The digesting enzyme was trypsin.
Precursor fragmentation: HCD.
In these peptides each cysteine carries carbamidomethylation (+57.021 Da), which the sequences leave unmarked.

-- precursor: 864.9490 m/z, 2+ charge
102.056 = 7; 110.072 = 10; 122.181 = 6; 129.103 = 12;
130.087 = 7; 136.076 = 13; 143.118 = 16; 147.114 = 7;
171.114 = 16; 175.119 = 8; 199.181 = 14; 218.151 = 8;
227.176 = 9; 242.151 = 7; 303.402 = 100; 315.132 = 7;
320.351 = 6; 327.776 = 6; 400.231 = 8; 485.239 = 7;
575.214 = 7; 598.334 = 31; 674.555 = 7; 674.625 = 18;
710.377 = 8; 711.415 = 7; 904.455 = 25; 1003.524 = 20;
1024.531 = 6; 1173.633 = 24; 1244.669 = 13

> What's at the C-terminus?
K (lysine).

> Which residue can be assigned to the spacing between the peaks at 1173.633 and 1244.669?
Observed 71.036, residue mass 71.037, matched to alanine (A).

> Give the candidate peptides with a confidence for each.
AVADQAGIVGHYVETAK (0.90)

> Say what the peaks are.
147.114 -> y1, 218.151 -> y2, 710.377 -> y6, 904.455 -> y8, 1003.524 -> y9, 1173.633 -> y11, 1244.669 -> y12, 171.114 -> b2, 242.151 -> b3, 485.239 -> b5, 129.103 -> y1-H2O, 130.087 -> y1-NH3, 143.118 -> a2, 315.132 -> internal-ADQ, 102.056 -> imm(E), 110.072 -> imm(H), 136.076 -> imm(Y)